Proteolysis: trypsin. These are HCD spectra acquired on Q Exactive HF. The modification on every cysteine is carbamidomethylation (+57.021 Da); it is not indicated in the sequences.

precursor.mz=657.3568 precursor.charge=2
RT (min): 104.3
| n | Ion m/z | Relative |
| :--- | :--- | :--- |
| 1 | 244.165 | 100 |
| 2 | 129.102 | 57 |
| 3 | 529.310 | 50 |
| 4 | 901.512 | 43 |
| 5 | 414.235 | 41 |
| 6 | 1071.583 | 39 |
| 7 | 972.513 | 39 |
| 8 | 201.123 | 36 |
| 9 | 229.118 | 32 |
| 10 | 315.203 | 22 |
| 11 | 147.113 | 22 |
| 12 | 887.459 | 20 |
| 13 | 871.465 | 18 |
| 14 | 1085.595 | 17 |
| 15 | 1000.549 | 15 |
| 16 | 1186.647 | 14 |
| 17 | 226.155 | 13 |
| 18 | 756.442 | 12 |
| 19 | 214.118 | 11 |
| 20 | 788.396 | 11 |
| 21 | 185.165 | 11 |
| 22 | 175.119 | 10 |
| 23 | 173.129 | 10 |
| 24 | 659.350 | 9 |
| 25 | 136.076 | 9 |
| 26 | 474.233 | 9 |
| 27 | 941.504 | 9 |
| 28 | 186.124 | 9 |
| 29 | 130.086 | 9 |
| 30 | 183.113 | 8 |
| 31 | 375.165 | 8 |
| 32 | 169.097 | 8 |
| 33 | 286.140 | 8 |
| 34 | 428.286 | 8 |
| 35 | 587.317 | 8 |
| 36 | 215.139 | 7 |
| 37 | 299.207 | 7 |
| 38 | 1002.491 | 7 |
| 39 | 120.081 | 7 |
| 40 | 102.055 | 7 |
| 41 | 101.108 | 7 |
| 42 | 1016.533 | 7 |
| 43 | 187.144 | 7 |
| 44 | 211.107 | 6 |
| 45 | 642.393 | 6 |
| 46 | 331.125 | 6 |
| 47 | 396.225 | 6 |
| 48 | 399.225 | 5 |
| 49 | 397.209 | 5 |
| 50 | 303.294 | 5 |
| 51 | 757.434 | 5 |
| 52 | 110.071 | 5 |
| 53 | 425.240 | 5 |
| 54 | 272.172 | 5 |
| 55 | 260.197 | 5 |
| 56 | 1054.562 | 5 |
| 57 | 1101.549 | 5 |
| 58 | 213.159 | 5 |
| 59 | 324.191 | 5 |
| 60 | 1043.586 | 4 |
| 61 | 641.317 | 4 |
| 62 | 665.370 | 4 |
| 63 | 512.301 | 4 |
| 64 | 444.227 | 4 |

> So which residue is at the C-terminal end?
R, arginine.

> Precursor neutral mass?
Take the m/z, subtract 1.00728, multiply what remains by 2, and you get 1312.699 Da.

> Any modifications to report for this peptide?
No, none.

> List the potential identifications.
- EVITDNLPGSIR (0.99)

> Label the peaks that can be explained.
- 102.055: a1
- 175.119: y1
- 201.123: a2
- 211.107: b2-H2O
- 229.118: b2
- 324.191: b3-H2O
- 331.125: TDN internal
- 425.240: b4-H2O
- 529.310: y5
- 642.393: y6
- 756.442: y7
- 871.465: y8
- 972.513: y9
- 1085.595: y10

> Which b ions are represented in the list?
b2.

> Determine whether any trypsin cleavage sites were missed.
Missed cleavages: none.

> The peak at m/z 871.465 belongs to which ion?
The peak at m/z 871.465 is the ion y8, which here means the last 8 residues (DNLPGSIR), charge 1+.